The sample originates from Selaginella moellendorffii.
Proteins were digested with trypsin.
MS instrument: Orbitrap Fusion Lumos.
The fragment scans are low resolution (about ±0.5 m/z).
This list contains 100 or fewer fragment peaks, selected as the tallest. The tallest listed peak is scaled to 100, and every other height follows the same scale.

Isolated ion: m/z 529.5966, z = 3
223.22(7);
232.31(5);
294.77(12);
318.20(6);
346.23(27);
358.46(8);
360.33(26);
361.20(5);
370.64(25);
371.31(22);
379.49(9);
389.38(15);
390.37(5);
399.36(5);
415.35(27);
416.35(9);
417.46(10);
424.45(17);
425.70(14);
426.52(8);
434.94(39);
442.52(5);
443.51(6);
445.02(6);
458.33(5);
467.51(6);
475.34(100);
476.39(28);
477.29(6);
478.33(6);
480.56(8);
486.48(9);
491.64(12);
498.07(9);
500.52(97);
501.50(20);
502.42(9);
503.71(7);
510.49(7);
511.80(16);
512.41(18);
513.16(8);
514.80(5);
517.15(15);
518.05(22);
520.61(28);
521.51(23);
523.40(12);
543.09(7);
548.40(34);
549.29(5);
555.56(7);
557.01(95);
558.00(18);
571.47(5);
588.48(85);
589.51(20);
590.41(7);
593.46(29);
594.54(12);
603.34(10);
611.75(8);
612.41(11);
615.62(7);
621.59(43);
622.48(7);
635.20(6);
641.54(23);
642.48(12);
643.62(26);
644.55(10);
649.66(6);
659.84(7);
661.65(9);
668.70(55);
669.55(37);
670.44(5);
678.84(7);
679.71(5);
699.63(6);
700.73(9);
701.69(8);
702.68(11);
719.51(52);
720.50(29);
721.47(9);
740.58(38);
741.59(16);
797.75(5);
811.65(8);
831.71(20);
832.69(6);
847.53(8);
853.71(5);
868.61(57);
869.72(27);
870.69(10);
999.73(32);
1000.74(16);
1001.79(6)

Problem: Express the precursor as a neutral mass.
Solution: (m/z − 1.00728) × 3 = 1585.768 Da.

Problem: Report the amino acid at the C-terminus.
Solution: Residue: arginine (R).

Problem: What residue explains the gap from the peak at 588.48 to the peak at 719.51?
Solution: The match is methionine (M): gap 131.03, residue mass 131.04.

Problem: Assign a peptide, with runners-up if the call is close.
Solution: HLNLDFQMLENGR [confident, 99%]

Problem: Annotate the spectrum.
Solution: a2 (223.22), y2 (232.31), y5^2+ (294.77), y3 (346.23), y6^2+ (360.33), y7^2+ (424.45), b7^2+ (434.94), y4-17 (458.33), y4 (475.34), y4 13C (476.39), y8^2+ (498.07), b8^2+ (500.52), y9^2+ (555.56), b9^2+ (557.01), y5-17 (571.47), y5 (588.48), y5 13C (589.51), b5 (593.46), b5 13C (594.54), b10^2+ (621.59), y11^2+ (668.70), y6 (719.51), y6 13C (720.50), b6 (740.58), b6 13C (741.59), y7 (847.53), b7 (868.61), b7 13C (869.72), b8 (999.73), b8 13C (1000.74)

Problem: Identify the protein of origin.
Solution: Large ribosomal subunit protein uL6 alpha-beta domain-containing protein (SELMODRAFT_158459, D8SQ71), residues 40 to 52.

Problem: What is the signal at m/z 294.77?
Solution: The ion y5^2+ gives the peak at m/z 294.77; it corresponds to the last 5 residues (LENGR), charge 2+.

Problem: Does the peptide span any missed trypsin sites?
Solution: Zero.